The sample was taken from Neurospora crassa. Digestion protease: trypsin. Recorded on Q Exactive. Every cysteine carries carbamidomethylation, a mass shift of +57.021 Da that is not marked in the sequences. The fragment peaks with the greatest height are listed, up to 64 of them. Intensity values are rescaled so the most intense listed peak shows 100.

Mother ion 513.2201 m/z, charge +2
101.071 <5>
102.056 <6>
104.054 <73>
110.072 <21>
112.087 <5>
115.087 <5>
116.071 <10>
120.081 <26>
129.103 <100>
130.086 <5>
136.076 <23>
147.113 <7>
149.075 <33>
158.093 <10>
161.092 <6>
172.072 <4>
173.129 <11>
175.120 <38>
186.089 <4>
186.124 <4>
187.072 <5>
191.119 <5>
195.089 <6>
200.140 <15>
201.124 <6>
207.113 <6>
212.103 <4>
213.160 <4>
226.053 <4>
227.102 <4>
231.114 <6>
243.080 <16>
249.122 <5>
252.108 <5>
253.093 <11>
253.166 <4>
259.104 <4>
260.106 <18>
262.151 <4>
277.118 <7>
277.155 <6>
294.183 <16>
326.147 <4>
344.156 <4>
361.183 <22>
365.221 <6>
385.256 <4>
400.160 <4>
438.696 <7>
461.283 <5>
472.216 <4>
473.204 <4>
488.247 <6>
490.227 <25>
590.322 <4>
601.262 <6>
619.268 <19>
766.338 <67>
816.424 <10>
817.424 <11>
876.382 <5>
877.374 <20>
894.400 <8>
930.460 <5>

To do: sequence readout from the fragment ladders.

Precursor (2+) at m/z 513.2201: neutral mass 1024.426 Da.

Take water plus a proton (19.018) as the start and read the y series from the C-terminus:
y1 175.120: +156.102 = R
y(n) 361.183: +186.063 = possibly W, or A + D, or E + G
y(n) 490.227: +129.044 = E
y(n) 619.268: +129.041 = E
y(n) 766.338: +147.070 = F
y(n) 894.400: +128.062 = Q
The last y ion falls 131.03 short of MH+, which corresponds to M

Together the steps give MQFEE{186.063}R, with each open stretch written as its mass.

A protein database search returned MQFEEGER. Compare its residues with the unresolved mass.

186.063: GE, 186.064 by calculation
The whole peptide comes to 1024.428 Da, against 1024.426 measured.

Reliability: 0.99
Interpreted peaks:
m/z 104.05: immonium M
m/z 766.34: y6
m/z 175.12: y1
m/z 120.08: immonium F
m/z 490.23: y4
m/z 361.18: y3
m/z 877.37: y7-NH3
m/z 619.27: y5
m/z 260.11: b2
m/z 243.08: b2-NH3
m/z 158.09: y1-NH3
m/z 894.40: y7
m/z 277.12: internal-FE
m/z 438.70: y7-H2O 2+
m/z 102.06: immonium E
m/z 601.26: y5-H2O
m/z 187.07: internal-EG
m/z 101.07: immonium Q
m/z 249.12: internal-FE-CO
m/z 112.09: immonium R-NH3
m/z 876.38: y7-H2O
m/z 344.16: y3-NH3
m/z 473.20: y4-NH3
m/z 472.22: y4-H2O